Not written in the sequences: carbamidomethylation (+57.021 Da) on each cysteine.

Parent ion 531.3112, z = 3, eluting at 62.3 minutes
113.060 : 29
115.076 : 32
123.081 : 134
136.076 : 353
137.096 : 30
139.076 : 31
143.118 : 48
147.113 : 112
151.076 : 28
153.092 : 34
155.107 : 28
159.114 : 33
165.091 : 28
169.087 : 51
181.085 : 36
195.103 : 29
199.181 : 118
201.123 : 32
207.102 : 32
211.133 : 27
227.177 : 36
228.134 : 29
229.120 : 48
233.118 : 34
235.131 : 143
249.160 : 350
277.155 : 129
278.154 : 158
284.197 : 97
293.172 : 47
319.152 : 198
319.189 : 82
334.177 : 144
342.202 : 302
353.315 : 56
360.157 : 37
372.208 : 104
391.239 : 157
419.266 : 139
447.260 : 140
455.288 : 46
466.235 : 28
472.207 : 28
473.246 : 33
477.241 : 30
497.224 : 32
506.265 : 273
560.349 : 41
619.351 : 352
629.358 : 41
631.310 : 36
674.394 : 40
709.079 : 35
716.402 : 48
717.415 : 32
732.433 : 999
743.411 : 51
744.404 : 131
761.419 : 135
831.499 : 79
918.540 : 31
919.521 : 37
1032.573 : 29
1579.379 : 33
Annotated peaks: 136.076 -> imm(Y); 147.113 -> y1; 199.181 -> int(IL-CO); 201.123 -> int(LD-CO); 227.177 -> int(IL); 228.134 -> int(LN); 229.120 -> int(LD); 249.160 -> a2; 277.155 -> b2; 278.154 -> y2; 284.197 -> int(LGI); 334.177 -> b3; 342.202 -> int(LLD); 360.157 -> int(DLM); 391.239 -> y3; 419.266 -> a4; 447.260 -> b4; 455.288 -> int(LLDL); 473.246 -> int(LDLM); 506.265 -> y4; 560.349 -> b5; 619.351 -> y5; 674.394 -> b6; 732.433 -> y6; 743.411 -> b7-H2O; 761.419 -> b7; 831.499 -> y7; 918.540 -> y8; 1032.573 -> y9
Candidate sequences:
#1 YLGILNSVLLDLMK | 0.99
PTMs: none
Molecular formula: C74H126N16O20S
Calculated monoisotopic mass: 1590.9055 Da
Mass error: +3.9 ppm
Matched intensity: 71%
Organism: Homo sapiens
Observed mass: 1590.912 Da

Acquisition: The sample material stems from Homo sapiens. The digest was prepared with trypsin. Note that fragmentation was by HCD.